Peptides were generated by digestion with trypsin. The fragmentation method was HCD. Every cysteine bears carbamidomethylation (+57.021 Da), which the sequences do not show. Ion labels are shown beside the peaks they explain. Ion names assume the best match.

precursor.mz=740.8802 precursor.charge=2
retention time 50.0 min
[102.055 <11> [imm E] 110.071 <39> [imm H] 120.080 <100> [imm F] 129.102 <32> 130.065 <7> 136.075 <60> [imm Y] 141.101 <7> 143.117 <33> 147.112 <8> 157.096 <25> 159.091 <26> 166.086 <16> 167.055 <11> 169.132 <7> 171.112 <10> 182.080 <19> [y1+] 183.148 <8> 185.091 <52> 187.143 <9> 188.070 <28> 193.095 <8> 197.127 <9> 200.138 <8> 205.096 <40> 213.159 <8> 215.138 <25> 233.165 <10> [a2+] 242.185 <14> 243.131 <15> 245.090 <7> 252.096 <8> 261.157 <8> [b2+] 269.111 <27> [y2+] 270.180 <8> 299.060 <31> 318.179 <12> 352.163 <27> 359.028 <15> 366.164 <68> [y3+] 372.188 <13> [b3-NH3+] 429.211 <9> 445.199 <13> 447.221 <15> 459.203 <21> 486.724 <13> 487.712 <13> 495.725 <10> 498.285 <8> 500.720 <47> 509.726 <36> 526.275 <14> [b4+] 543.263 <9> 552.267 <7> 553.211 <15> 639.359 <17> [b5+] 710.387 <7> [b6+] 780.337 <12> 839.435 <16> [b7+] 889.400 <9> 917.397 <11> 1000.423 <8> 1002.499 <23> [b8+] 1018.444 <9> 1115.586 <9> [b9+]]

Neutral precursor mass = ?
A neutral mass of 1479.746 Da follows from (m/z − 1.00728) × 2.

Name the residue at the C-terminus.
The residue is tyrosine (Y).

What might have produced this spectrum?
1. LFQHIAEYLPSY: 0.99

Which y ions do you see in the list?
y1, y2 and y3.